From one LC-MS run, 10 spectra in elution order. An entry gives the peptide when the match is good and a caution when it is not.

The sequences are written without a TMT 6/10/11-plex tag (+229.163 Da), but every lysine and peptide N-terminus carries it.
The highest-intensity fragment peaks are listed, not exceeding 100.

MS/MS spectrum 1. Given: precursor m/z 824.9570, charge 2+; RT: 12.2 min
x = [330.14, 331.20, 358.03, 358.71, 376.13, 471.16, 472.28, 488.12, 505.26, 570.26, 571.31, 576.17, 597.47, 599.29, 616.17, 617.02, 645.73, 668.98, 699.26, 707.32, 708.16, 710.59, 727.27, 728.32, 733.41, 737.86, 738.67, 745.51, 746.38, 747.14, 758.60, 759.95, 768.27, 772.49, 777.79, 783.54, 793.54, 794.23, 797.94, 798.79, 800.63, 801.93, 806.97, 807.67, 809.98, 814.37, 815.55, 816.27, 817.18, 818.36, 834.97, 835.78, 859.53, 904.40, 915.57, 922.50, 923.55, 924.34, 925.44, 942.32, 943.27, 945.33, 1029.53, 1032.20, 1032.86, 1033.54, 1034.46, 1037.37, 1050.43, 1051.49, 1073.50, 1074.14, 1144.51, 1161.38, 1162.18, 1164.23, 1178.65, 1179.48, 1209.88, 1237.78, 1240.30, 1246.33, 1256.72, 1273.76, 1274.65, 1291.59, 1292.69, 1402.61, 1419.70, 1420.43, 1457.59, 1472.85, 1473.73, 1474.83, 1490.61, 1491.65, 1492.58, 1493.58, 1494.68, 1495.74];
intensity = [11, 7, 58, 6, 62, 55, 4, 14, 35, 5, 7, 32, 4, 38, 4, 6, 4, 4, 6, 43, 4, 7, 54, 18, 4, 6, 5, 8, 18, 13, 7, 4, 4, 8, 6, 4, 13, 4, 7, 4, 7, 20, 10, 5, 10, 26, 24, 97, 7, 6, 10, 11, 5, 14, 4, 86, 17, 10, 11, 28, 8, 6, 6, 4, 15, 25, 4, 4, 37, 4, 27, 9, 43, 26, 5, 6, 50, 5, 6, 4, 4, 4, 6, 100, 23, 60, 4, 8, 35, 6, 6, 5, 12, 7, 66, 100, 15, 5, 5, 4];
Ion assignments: 376.13 = y1, 505.26 = y2, 576.17 = y3, 707.32 = y4, 922.50 = y6, 1050.43 = y7, 1178.65 = y8, 1291.59 = y9, 358.03 = b1, 471.16 = b2, 599.29 = b3, 727.27 = b4, 814.37 = b5, 942.32 = b6, 1073.50 = b7, 1144.51 = b8, 1273.76 = b9, 488.12 = y2-NH3, 904.40 = y6-H2O, 1033.54 = y7-NH3, 925.44 = b6-NH3, 330.14 = a1, 571.31 = a3, 699.26 = a4, 816.27 = p-H2O++, 472.28 = b2 iso1, 708.16 = y4 iso1, 728.32 = b4 iso1, 923.55 = y6 iso1, 943.27 = b6 iso1, 1034.46 = y7-NH3 iso1, 1051.49 = y7 iso1, 1179.48 = y8 iso1, 1274.65 = b9 iso1, 1292.69 = y9 iso1
Best match: QLQQSQMAEK (prob. 0.99)
Modified residues: only the fixed ones
Chemical formula: C64[13C]8H123N17[15N]2O22S
Share of listed intensity explained: 62%
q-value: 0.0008

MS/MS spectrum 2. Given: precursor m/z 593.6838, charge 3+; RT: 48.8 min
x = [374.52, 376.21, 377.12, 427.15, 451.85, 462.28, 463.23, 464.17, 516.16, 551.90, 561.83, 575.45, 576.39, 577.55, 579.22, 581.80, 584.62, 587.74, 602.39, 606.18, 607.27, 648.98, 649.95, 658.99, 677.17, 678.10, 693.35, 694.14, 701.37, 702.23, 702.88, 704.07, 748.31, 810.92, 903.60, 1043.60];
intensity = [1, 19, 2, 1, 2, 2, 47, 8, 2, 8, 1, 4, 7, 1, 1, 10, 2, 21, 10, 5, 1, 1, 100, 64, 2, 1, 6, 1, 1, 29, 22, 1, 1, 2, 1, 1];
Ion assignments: 376.21 = y1, 463.23 = y2, 576.39 = y3, 677.17 = y4, 606.18 = b3, 693.35 = b4, 516.16 = b7++, 551.90 = b8++, 602.39 = b9++, 658.99 = b10++, 702.23 = b11++, 649.95 = b10-H2O++, 377.12 = y1 iso1, 464.17 = y2 iso1, 577.55 = y3 iso1, 607.27 = b3 iso1
Best match: NYVSPLQATISK (prob. 0.99)
Modified residues: only the fixed ones
Chemical formula: C75[13C]8H137N17[15N]2O23
Share of listed intensity explained: 80%
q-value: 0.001

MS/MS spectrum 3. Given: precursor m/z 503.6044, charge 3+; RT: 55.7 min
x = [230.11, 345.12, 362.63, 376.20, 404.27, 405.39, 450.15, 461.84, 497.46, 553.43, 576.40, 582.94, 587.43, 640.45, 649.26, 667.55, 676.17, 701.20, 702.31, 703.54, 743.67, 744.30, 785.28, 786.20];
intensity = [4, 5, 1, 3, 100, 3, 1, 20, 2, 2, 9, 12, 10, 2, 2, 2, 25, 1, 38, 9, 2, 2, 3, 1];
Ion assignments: 376.20 = y1, 785.28 = y4, 461.84 = y5++, 582.94 = y7++, 345.12 = b1, 587.43 = b3, 786.20 = y4 iso1
Best match: DIEDVFYK with a sodium ion in place of a proton (+21.982 Da); the site is not settled (prob. 0.90)

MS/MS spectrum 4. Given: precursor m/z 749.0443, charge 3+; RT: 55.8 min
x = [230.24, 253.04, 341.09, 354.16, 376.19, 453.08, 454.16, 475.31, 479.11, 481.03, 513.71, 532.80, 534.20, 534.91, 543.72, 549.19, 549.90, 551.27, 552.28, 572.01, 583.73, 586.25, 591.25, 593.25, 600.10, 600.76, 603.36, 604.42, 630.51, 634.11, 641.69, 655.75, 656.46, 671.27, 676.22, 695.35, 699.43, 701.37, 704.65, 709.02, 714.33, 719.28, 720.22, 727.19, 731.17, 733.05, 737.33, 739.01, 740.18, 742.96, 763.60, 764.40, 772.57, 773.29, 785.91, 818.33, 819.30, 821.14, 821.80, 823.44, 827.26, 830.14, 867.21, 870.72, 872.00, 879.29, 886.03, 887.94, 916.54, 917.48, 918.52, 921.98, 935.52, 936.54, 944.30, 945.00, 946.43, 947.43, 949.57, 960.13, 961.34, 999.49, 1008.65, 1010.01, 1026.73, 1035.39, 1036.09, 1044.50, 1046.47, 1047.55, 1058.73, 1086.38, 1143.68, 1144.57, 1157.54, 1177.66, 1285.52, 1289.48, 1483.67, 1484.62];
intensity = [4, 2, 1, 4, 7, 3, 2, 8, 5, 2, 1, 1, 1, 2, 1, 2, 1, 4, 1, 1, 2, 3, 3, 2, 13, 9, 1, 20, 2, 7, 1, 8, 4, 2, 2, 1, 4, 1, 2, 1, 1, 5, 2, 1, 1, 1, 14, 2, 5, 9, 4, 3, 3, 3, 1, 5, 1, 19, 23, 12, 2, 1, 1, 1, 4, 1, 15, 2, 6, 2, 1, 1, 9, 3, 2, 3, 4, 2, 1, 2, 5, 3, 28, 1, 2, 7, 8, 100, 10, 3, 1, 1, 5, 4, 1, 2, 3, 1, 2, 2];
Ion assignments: 604.42 = y6, 719.28 = y7, 944.30 = y9, 1143.68 = y11, 600.76 = y12++, 1044.50 = b7, 551.27 = b8++, 699.43 = b11++, 763.60 = b12++, 821.14 = b13++, 1035.39 = b18++, 742.96 = p-H2O+++, 720.22 = y7 iso1, 1144.57 = y11 iso1
Best match: RSQRN(+0.98)TAGAQPQDDSIGGR via the M+1 peak (prob. 0.55); alternatively RSQ(+0.98)RNTAGAQPQDDSIGGR via the M+1 peak (prob. 0.20); alternatively RSQRNTAGAQ(+0.98)PQDDSIGGR via the M+1 peak (prob. 0.05); alternatively anything else (prob. 0.20)

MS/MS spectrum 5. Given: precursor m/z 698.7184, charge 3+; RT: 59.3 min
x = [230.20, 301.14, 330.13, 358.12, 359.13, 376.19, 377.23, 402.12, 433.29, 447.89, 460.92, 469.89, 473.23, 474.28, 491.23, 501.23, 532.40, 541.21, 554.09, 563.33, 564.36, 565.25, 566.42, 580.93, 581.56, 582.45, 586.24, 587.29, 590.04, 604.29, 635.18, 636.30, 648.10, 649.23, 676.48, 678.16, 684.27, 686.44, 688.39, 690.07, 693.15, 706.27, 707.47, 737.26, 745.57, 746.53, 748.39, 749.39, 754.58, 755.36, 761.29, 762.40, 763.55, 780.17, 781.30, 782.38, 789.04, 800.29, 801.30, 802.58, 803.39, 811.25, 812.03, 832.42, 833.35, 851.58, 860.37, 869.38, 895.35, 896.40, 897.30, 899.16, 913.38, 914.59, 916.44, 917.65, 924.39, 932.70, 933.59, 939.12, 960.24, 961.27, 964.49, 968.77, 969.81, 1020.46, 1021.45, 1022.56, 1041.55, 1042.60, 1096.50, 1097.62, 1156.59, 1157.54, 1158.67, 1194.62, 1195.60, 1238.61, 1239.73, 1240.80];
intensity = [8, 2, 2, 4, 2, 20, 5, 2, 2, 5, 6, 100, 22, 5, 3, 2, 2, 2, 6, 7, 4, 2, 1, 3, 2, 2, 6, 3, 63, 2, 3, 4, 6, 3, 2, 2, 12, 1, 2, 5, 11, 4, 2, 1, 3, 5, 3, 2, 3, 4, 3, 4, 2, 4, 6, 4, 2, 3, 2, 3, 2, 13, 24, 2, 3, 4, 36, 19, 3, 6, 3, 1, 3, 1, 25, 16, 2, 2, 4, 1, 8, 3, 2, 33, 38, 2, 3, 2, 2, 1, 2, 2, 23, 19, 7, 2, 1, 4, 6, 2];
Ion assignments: 376.19 = y1, 491.23 = y2, 604.29 = y3, 916.44 = y6, 811.25 = y12++, 869.38 = y13++, 473.23 = b2, 800.29 = b5, 913.38 = b6, 1041.55 = b7, 590.04 = b8++, 860.37 = b13++, 377.23 = y1 iso1, 801.30 = b5 iso1, 1042.60 = b7 iso1
Best match: QDIITLQDPTNLDK plus a sodium ion in place of a proton (+21.982 Da), site not determined (prob. 0.90)

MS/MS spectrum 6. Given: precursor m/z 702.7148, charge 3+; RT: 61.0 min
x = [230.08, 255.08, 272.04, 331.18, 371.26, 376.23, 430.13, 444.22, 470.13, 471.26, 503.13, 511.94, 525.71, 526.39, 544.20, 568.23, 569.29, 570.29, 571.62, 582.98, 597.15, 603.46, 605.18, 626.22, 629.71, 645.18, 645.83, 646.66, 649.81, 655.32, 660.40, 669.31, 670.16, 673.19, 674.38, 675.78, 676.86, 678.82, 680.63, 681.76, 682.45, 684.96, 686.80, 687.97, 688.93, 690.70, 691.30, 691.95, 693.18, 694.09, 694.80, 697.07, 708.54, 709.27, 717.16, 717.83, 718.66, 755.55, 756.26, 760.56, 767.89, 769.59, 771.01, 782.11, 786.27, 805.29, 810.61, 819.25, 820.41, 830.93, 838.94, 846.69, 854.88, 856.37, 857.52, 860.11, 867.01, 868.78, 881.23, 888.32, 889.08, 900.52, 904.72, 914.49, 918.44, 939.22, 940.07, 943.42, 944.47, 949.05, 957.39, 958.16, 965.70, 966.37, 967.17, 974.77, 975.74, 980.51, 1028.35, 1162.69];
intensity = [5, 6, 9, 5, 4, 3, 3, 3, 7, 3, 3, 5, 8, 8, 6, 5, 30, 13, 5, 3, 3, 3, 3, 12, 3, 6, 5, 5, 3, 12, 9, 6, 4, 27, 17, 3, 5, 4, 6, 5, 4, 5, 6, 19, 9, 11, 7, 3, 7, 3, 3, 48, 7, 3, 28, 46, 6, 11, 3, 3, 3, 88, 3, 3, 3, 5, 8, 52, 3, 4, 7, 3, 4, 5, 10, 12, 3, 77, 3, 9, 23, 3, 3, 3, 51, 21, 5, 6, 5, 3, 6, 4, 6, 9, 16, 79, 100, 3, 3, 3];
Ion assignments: 272.04 = y2, 371.26 = y3, 569.29 = y5, 717.83 = y13++, 888.32 = y16++, 331.18 = b1, 544.20 = b3, 673.19 = b4, 914.49 = b6, 769.59 = b12++, 819.25 = b13++, 868.78 = b14++, 918.44 = b15++, 966.37 = b16++, 655.32 = b4-H2O, 697.07 = p-H2O+++, 570.29 = y5 iso1
Best match: TVNELQNLSSAEVVVPR + a sodium ion in place of a proton (+21.982 Da) (site open) (prob. 0.90)

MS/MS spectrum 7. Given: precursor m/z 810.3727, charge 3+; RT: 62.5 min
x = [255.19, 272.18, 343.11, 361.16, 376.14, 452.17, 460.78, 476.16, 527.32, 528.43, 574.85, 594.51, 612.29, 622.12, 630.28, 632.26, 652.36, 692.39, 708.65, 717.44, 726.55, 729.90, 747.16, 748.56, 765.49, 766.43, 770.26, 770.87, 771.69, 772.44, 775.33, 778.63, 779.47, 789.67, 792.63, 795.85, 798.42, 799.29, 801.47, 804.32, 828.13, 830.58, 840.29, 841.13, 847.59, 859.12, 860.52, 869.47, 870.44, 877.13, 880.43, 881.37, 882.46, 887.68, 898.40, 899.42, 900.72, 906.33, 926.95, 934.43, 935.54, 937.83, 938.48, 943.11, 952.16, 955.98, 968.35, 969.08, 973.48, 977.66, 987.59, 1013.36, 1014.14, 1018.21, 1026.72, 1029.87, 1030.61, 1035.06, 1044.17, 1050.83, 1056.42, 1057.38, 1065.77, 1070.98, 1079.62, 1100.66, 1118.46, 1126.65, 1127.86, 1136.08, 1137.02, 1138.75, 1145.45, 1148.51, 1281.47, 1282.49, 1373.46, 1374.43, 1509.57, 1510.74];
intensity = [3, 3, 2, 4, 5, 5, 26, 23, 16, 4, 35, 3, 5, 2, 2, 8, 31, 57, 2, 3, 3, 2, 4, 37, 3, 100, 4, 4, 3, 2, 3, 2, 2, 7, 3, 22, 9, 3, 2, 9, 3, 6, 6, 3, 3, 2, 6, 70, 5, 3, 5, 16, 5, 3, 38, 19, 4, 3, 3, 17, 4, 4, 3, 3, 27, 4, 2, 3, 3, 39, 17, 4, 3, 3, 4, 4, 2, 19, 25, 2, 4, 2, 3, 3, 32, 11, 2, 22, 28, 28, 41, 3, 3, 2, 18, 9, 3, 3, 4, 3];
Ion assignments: 272.18 = y2, 343.11 = y3, 527.32 = y5, 770.26 = y8, 898.40 = y9, 574.85 = y11++, 632.26 = y12++, 748.56 = y14++, 869.47 = y16++, 926.95 = y17++, 977.66 = y18++, 361.16 = b1, 476.16 = b2, 692.39 = b4, 934.43 = b6, 1281.47 = b9, 766.43 = b11++, 952.16 = b15++, 987.59 = b16++, 1044.17 = b17++, 1079.62 = b18++, 1127.86 = b19++, 880.43 = y9-H2O, 881.37 = y9-NH3, 1035.06 = y19++ or b17-H2O++, 528.43 = y5 iso1, 882.46 = y9-NH3 iso1, 899.42 = y9 iso1, 935.54 = b6 iso1, 1282.49 = b9 iso1
Best match: MDTDLETMDLDQGGEALAPR + a sodium ion in place of a proton (+21.982 Da) (site open) (prob. 0.90)

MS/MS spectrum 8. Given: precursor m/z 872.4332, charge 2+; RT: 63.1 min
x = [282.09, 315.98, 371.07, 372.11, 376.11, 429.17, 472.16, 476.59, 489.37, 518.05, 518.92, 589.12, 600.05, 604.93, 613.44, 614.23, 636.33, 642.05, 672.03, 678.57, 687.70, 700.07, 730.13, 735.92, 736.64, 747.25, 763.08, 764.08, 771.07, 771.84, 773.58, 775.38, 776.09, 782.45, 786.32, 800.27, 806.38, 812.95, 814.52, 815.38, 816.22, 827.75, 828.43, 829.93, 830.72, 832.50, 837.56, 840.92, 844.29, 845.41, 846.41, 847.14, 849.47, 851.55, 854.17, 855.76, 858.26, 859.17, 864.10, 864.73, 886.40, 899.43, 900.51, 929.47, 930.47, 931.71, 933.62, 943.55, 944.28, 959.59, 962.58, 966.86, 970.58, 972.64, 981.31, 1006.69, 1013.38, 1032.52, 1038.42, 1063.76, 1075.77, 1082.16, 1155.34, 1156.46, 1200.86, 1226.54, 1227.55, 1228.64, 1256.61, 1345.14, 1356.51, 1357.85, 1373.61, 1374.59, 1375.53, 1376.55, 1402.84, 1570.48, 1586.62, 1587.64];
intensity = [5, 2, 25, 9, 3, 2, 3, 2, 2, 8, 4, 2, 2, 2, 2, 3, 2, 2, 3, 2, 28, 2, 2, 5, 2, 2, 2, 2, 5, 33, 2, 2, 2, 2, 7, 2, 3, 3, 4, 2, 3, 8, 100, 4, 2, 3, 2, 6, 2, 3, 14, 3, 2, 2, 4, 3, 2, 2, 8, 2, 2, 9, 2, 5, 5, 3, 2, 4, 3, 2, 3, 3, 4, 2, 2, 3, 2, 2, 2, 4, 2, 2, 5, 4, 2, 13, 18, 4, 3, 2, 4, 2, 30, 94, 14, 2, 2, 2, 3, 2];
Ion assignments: 371.07 = y4, 518.05 = y5, 930.47 = y9, 1356.51 = y13, 814.52 = b6, 929.47 = b7, 1155.34 = b9, 1226.54 = b10, 1373.61 = b11, 786.32 = a6, 1156.46 = b9 iso1
Best match: SAPDVDDPEAFPALA (prob. 0.90)
Modified residues: only the fixed ones
Chemical formula: C75[13C]4H119N16[15N]O27
Share of listed intensity explained: 17%
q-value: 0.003

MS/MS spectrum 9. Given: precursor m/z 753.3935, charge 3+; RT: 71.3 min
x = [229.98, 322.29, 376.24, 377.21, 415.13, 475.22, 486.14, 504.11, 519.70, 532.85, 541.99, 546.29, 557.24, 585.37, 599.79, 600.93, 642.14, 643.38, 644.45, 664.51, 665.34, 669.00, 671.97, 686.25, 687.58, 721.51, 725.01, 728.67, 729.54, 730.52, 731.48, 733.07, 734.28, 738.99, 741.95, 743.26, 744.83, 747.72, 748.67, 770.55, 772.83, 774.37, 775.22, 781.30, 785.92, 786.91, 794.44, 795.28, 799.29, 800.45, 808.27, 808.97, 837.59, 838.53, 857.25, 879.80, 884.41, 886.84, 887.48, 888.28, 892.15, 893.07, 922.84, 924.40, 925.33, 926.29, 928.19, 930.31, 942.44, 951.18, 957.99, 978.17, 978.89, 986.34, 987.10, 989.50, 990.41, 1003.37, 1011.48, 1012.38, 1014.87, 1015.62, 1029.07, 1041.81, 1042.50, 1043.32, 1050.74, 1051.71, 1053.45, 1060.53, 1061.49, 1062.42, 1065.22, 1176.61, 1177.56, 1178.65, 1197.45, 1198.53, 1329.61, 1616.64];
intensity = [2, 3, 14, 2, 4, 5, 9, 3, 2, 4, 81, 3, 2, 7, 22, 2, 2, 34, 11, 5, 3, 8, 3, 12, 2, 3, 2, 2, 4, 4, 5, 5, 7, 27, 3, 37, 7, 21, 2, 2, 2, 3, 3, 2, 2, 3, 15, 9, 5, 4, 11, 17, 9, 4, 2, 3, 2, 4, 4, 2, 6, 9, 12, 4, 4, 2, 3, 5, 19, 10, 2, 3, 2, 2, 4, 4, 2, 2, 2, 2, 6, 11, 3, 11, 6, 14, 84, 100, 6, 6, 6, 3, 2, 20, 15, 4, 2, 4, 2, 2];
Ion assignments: 376.24 = y1, 475.22 = y2, 546.29 = y3, 643.38 = y4, 774.37 = y5, 989.50 = y7, 1060.53 = y8, 1197.45 = y9, 730.52 = y11++, 786.91 = y12++, 837.59 = y13++, 886.84 = y14++, 922.84 = y15++, 415.13 = b2, 486.14 = b3, 585.37 = b4, 1198.53 = b9, 743.26 = b12++, 808.27 = b13++, 942.44 = b16++, 599.79 = b9++ or y9++, 686.25 = b5 or b11++, 747.72 = p-H2O+++, 377.21 = y1 iso1, 644.45 = y4 iso1, 990.41 = y7 iso1
Best match: GQAVTLMMDATNMPAVK with a sodium ion in place of a proton (+21.982 Da); the site is not settled (prob. 0.90)

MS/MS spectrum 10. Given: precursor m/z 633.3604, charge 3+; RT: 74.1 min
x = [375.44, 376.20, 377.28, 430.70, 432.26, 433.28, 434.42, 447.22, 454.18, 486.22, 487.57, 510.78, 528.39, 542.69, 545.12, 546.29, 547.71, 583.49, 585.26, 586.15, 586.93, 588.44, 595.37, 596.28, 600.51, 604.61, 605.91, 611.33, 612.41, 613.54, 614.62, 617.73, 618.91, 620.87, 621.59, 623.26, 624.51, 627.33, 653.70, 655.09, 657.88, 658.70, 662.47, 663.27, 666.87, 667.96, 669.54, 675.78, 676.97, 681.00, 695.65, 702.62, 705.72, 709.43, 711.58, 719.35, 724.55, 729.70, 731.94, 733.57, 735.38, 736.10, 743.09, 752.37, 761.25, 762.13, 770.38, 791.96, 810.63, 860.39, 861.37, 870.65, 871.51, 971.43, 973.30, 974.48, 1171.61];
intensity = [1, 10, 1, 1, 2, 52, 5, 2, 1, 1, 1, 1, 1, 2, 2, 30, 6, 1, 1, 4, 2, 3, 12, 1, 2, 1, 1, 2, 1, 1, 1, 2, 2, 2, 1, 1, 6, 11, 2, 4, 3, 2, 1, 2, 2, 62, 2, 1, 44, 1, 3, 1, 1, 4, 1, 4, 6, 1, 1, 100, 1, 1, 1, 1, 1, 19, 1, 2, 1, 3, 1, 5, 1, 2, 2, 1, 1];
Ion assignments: 376.20 = y1, 433.28 = y2, 546.29 = y3, 709.43 = y4, 860.39 = b6, 595.37 = b9++, 676.97 = b10++, 733.57 = b11++, 762.13 = b12++, 586.15 = b9-H2O++, 667.96 = b10-H2O++, 724.55 = b11-H2O++, 719.35 = a5, 627.33 = p-H2O+++, 377.28 = y1 iso1, 434.42 = y2 iso1, 861.37 = b6 iso1
Best match: M(+15.99)LEAGILDTYLGK (prob. 0.99)
Modified residues: oxidation on M1
Chemical formula: C80[13C]8H146N16[15N]2O25S
Share of listed intensity explained: 77%
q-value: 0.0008

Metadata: The sample analysed here came from Homo sapiens. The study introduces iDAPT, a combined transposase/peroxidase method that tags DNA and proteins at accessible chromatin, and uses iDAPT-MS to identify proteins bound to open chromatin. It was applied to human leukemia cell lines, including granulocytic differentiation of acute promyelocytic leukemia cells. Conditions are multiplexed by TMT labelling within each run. Conditions of this sample: material: nuclear lysate; extract: streptavidin enrichment of biotin-tagged chromatin proteins. Digestion protease: trypsin. Fragmentation: CID; instrument: LTQ Orbitrap. Fragment tolerance: 0.5 m/z.